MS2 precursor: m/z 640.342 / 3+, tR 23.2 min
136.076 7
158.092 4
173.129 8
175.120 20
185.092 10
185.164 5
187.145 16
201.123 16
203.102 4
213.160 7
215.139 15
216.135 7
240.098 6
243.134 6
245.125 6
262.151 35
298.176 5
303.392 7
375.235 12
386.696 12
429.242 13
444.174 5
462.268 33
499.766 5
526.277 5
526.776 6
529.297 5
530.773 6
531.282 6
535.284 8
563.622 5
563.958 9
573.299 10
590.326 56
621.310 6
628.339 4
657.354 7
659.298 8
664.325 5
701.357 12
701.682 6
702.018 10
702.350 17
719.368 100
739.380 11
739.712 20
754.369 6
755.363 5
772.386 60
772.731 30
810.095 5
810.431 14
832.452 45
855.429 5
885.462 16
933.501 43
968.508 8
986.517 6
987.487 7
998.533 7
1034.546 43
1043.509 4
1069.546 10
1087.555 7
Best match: LSKAEQDITTLEQSISR (prob. 0.99)
Theoretical neutral mass: 1918.0007 Da | Intensity explained: 73% | Backbone bonds with an ion: 13 of 16
Fragment assignments:
- y6, 719.368
- b7, 772.386
- y5, 590.326
- y7, 832.452
- y8, 933.501
- y9, 1034.546
- y2, 262.151
- y4, 462.268
- y1, 175.120
- b8, 885.462
- b2, 201.123
- internal IT-28, 187.145
- internal IT, 215.139
- b7^2, 386.696
- y3, 375.235
- y6-18, 701.357
- internal TT-18, 185.092
- y5-17, 573.299
- b10-18, 1069.546
- a2, 173.129
- b9-18, 968.508
- b10-18^2, 535.284
- b10, 1087.555
- internal SK, 216.135
- b6, 657.354
- y2-17, 245.125
- internal LE, 243.134
- b7-18, 754.369
- b9, 986.517
- b5, 529.297
- b7-17, 755.363
- internal AEQD, 444.174
- y1-17, 158.092
- internal TT, 203.102

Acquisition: The material is from Homo sapiens. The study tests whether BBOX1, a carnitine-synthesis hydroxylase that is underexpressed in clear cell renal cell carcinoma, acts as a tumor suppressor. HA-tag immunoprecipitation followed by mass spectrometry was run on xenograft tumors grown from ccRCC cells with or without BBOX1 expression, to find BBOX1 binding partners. Proteolytic enzyme: trypsin. Acquisition details: instrument Q Exactive HF, fragmentation HCD.